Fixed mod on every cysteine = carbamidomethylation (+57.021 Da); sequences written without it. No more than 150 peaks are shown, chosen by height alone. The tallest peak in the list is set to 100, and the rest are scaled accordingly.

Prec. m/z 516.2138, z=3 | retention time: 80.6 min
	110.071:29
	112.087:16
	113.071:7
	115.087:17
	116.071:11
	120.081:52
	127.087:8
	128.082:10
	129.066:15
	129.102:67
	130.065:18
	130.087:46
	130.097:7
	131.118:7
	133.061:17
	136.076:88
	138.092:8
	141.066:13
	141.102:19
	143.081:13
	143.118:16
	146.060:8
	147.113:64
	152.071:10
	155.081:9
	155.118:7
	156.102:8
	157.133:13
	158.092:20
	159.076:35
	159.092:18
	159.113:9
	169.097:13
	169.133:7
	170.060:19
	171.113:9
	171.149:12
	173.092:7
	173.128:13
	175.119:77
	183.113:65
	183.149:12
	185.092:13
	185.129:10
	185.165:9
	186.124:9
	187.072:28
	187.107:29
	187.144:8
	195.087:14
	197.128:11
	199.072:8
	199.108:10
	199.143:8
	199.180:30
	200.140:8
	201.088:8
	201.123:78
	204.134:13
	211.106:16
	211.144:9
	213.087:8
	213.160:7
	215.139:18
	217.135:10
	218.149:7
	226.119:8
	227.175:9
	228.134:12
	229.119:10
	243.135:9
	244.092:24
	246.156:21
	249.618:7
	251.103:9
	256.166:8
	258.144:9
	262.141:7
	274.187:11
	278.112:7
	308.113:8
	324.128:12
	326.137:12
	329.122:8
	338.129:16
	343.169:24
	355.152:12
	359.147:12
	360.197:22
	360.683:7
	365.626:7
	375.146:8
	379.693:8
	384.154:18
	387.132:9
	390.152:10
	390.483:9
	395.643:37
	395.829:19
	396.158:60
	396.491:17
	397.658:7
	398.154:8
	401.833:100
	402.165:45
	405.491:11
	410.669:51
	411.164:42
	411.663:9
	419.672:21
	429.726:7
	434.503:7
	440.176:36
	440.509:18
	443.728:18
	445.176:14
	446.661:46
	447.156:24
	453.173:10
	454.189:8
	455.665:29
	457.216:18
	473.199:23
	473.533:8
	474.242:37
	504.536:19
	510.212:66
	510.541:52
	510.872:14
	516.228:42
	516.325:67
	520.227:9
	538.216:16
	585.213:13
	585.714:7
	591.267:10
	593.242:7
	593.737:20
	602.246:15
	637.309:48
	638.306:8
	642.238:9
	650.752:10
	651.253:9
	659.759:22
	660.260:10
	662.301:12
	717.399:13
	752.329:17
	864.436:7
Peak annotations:
ion	m/z
y1 +R	175.119
y2 +A	246.156
y3 +N	360.197
y4 +N	474.242
y5 +Y	637.309
y6^2+ +D[+37.9469]	395.643
y7^2+ +V	445.176
y8^2+ +W	538.216
y9^2+ +Q	602.246
y9^3+	401.833
y10^2+ +D	659.759
y10^3+	440.176
y11^3+ +V	473.199
b2 +EV	229.119
y1-17	158.092
y3-17	343.169
y4-17	457.216
y6-17^2+	387.132
y9-18^2+	593.242
y9-17^2+	593.737
y10-18^2+	650.752
b2-18	211.106
b3-18	326.137
b4-18	454.189
a2	201.123
precursor-18^3+	510.212
immonium R-17	112.087
immonium Y	136.076
immonium W	159.092
y9^3+ isotope	402.165
y10^3+ isotope	440.509
y11^3+ isotope	473.533
precursor-18^3+ isotope	510.541
precursor-18^3+ 2nd isotope	510.872
y10-18^2+ isotope	651.253
y10^2+ isotope	660.260
Possible sequences:
* EVDQWVDYNNAR and a calcium ion in place of two protons (+37.947 Da), position not fixed by the fragments (prob. 90%)
Observed mass: 1545.620 Da

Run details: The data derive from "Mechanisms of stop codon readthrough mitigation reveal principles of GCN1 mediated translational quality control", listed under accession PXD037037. Species listed for the study: Caenorhabditis elegans and Homo sapiens. Cleavage enzyme: trypsin. Fragmentation was carried out by HCD, with Q Exactive HF as the instrument.